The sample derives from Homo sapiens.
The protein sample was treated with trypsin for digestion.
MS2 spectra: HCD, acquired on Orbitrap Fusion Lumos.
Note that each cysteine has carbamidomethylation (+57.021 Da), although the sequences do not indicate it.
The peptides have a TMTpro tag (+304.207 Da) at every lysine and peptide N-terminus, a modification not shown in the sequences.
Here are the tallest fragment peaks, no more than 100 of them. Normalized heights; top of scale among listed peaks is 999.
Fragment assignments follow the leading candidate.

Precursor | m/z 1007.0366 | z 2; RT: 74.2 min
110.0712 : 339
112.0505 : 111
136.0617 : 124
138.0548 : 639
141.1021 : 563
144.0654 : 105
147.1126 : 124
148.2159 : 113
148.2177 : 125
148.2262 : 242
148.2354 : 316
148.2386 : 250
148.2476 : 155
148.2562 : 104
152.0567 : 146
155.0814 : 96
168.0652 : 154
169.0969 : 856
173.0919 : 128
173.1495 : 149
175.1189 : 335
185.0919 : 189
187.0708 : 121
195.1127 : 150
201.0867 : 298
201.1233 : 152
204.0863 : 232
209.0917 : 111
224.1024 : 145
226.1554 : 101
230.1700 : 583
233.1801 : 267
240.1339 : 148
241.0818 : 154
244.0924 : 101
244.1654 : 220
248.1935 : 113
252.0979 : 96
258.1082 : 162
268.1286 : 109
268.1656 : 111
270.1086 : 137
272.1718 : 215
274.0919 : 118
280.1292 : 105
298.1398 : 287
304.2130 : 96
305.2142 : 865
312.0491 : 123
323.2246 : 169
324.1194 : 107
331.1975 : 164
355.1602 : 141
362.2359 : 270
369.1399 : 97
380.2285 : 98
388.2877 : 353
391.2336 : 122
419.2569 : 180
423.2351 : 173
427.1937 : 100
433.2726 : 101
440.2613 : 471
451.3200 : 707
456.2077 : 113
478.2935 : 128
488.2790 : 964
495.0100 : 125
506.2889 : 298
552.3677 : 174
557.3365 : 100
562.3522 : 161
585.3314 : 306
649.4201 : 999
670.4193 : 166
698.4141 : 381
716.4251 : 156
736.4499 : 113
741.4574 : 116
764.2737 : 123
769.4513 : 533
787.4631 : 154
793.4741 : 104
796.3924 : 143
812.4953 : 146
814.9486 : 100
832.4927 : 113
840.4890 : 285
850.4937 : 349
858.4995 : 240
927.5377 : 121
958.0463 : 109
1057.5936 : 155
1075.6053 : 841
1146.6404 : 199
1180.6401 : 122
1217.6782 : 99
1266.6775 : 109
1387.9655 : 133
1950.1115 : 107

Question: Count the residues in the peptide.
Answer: 15 residues long.

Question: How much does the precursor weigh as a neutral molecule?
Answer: 2012.059 Da, from (m/z − 1.00728) × 2.

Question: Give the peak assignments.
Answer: 240.13 [internal AAP] | 305.21 [cleaved tag] | 362.24 [b1] | 419.26 [b2] | 427.19 [internal PQGGS] | 451.32 [y1] | 488.28 [b3-98] | 552.37 [y2] | 585.33 [b4-98] | 649.42 [y3] | 698.41 [b5-98] | 736.45 [y4] | 769.45 [b6-98] | 793.47 [y5] | 796.39 [b5] | 840.49 [b7-98] | 850.49 [y6] | 958.05 [precursor-98^2] | 1057.59 [y8-18] | 1075.61 [y8] | 1146.64 [y9] | 1217.68 [y10] | 1266.68 [b12-98]

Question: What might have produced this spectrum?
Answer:
1. GGS[Phospho]PLAAPQGGSPTK - near certain, 99%

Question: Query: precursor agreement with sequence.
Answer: We calculate m/z 1007.0367, so the error is -0.1 ppm.

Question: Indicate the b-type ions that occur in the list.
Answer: b1, b2 and b5.

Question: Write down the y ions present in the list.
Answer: y1, y2, y3, y4, y5, y6, y8, y9 and y10.